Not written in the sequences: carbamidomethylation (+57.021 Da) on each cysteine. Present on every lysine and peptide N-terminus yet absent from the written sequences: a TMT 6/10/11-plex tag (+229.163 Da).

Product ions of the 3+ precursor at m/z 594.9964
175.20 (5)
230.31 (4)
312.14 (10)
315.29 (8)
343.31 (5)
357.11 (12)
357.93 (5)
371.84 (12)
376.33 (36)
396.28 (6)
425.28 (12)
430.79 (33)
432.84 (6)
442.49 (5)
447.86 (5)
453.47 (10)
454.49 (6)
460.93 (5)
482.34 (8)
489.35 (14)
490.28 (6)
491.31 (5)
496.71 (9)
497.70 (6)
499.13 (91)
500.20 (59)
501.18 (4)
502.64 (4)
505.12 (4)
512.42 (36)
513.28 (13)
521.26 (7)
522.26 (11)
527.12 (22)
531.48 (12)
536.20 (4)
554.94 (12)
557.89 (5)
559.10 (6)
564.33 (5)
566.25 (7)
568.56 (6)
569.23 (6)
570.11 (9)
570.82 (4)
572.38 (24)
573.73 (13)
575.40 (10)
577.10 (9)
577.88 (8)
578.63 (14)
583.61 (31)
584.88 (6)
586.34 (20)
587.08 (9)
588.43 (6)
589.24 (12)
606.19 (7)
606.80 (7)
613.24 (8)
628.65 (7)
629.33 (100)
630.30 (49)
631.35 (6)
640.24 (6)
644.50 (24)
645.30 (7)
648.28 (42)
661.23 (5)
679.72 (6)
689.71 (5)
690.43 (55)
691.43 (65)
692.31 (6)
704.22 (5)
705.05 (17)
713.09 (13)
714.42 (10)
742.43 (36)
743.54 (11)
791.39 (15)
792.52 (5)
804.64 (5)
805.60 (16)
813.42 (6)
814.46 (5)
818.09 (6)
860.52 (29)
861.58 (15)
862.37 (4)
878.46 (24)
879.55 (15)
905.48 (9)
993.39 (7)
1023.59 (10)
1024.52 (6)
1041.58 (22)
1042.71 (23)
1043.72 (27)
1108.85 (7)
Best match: ITEAFSYIGFLHR
ID confidence: secure, 99%
Monoisotopic mass: 1781.9667 Da; Precursor mass error: +0.4 ppm; Intensity explained: 36%; Cleavages seen: 10 of 12; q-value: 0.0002; Source protein: Oxysterol-binding protein 9 (PAPYR_4376, A0ABQ8USB9); Observed mass: 1781.967 Da; Residues whose order the peaks leave open: T2-A4
Assigned peaks: y5 at 629.33, y5 iso1 at 630.30, b7-H2O++ at 512.42, y6 at 742.43, b6-H2O++ at 430.79, b6-H2O at 860.52, b6 at 878.46, y4 at 572.38, b4 at 644.50, b7 at 1041.58, b5 at 791.39, b6-H2O iso1 at 861.58, b6 iso1 at 879.55, y3 at 425.28, parent-H2O+++ at 589.24, y6++ at 371.84, y6 iso1 at 743.54, y2 at 312.14, y7++ at 453.47, y7 at 905.48, y8++ at 496.71, a1 or y5++ at 315.29, b7++ at 521.26, b1 at 343.31, b5 iso1 at 792.52, y1 at 175.20

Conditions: The sample comes from Paratrimastix pyriformis. The sample: material: cells; tmt channels: differential centrifugation subcellular fractions (LOPIT). Digest: trypsin. Spectra were acquired by CID fragmentation; the instrument was Orbitrap Fusion. Fragment m/z values are accurate only to about 0.5.